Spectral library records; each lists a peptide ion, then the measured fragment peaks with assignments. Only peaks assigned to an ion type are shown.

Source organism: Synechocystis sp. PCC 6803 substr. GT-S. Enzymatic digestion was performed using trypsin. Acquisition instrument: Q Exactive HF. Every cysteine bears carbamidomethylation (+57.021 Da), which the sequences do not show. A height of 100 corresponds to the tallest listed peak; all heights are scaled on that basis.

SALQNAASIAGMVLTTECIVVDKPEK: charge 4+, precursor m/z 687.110
201.1229 45 internal SI
212.1029 12 internal AAS-H2O
230.1143 9 internal AAS
242.1478 11 y4-H2O²⁺
260.1058 15 internal AGM
288.1370 10 internal GMV
314.2067 17 internal VLT
373.2075 34 y3
400.2198 10 b4
501.3047 35 y4
514.2572 14 b5
568.2764 16 b6-NH3
585.2988 29 b6
616.3276 10 y5
656.3376 11 b7
659.3397 14 y11²⁺
659.8422 16 y11²⁺ iso1
709.8629 53 y12²⁺
715.3997 33 y6
725.3586 43 b8-H2O
743.3683 44 b8
766.4041 100 y13²⁺
814.4669 36 y7
815.9418 31 y14²⁺
838.4403 16 b9-H2O
909.9700 76 y16²⁺
910.4677 96 b10-NH3
927.5480 12 y8
945.4909 43 y17²⁺
945.9901 83 y17²⁺ iso1
984.5078 28 b11
1087.5660 30 y9
1216.6379 12 y10
1317.6790 28 y11
1418.7070 25 y12
Est. probability: 99%

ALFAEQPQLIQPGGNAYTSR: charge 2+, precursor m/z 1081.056
175.1184 3 y1
185.1286 5 b2
201.0862 4 internal AE
219.1122 4 internal FA
226.1181 5 internal QP
258.1077 5 internal EQ
262.1484 3 y2
329.1456 6 internal AEQ
332.1964 19 b3
339.2021 8 internal PQL
348.1543 6 internal FAE
363.1988 6 y3
403.2336 13 b4
452.2845 6 internal PQLI
476.2138 8 internal FAEQ
504.2817 6 a5
514.2668 6 b5-H2O
526.2599 6 y4
532.2768 15 b5
580.3445 11 internal PQLIQ
597.2993 4 y5
632.3376 3 a6
642.3244 3 b6-H2O
643.3109 3 b6-NH3
660.3339 22 b6
751.3887 10 y14²⁺
751.8905 10 y14²⁺ iso1
806.4072 4 y15-H2O²⁺
815.4156 4 y15²⁺
825.3804 4 y8
885.4460 4 b8
905.4146 3 y9-NH3
922.4371 100 y9
998.5311 12 b9
1032.4850 3 y10-H2O
1033.4709 8 y10-NH3
1050.4950 55 y10
1111.6160 13 b10
1163.5811 23 y11
1239.6790 5 b11
1240.6730 5 b11 iso1
1276.6639 9 y12
1277.6670 9 y12 iso1
1404.7250 5 y13
1484.7500 5 y14-NH3
1501.7750 97 y14
1612.8130 4 y15-NH3
1629.8420 9 y15
1630.8330 10 y15 iso1
1758.8790 5 y16
Est. probability: 99%

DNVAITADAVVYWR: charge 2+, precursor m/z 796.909
136.0757 100 Imm-Y
159.0913 26 Imm-W
175.1190 35 y1
230.0766 58 b2
301.1516 14 a3
329.1455 62 b3
400.1812 56 b4
524.2650 22 y3
623.3312 16 y4
788.3831 21 prec-NH3²⁺
793.4342 14 y6
908.4697 19 y7
962.4760 7 y8-NH3
979.4966 29 y8
1080.5410 77 y9
1193.6410 39 y10
1264.6730 36 y11
Est. probability: 99%

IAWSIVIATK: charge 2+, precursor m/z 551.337
157.1334 80 a2
159.0917 46 Imm-W
185.1285 52 b2
248.1599 5 y2
319.1971 9 y3
432.2819 18 y4
440.2288 4 b4-H2O
450.7646 23 y8-NH3²⁺
459.2752 18 y8²⁺
531.3484 15 y5
644.4378 27 y6
731.4656 59 y7
917.5442 100 y8
988.5833 25 y9
Est. probability: 99%

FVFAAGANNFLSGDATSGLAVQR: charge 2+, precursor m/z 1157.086
175.1187 12 y1
219.1117 8 internal FA
219.1496 7 a2
247.1432 30 b2
290.1497 6 internal FAA
303.1780 48 y2
347.1714 6 internal FAAG
389.2191 7 internal VFAA
394.2126 26 b3
402.2472 13 y3
465.2514 26 b4
473.2796 47 y4
536.2902 9 b5
593.3097 9 b6
643.3918 24 y6
664.3463 9 b7
730.4213 31 y7
831.4702 36 y8
902.5078 30 y9
1017.5220 8 y10
1039.4969 11 b10
1074.5470 48 y11
1135.5520 8 b11-NH3
1161.5820 100 y12
1274.6689 77 y13
1421.7440 38 y14
1535.7679 26 y15
1649.8250 38 y16
1720.8669 11 y17
1760.8600 10 y18-NH3
1777.8820 69 y18
1848.9170 23 y19
Est. probability: 99%